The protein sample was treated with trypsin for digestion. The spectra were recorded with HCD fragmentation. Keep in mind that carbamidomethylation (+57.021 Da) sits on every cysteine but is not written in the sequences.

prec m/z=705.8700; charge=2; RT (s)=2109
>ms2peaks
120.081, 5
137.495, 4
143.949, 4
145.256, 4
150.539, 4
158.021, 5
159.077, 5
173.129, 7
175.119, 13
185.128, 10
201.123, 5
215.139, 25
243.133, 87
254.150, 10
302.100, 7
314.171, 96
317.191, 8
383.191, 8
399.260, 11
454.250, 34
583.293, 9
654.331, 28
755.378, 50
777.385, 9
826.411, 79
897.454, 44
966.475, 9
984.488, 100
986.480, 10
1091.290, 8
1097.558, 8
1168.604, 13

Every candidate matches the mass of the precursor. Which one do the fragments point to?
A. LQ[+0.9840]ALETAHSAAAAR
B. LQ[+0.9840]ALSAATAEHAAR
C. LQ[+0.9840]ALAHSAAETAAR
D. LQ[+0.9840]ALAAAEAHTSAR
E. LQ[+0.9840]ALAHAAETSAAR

LQ[+0.9840]ALSAATAEHAAR, candidate B. A count of matched b and y ions gives 8 for A, 13 for B, 8 for C, 7 for D and 8 for E.

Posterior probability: 0.99
Identified fragments:
175.119: y(1) +R
317.191: y(3) +AA
454.250: y(4) +H
583.293: y(5) +E
654.331: y(6) +A
755.378: y(7) +T
826.411: y(8) +A
897.454: y(9) +A
984.488: y(10) +S
1097.558: y(11) +L
1168.604: y(12) +A
243.133: b(2) +LQ[+0.9840]
314.171: b(3) +A
966.475: y(10)-H2O
215.139: a(2)
159.077: int SA
173.129: int LS-CO
185.128: int AL
201.123: int LS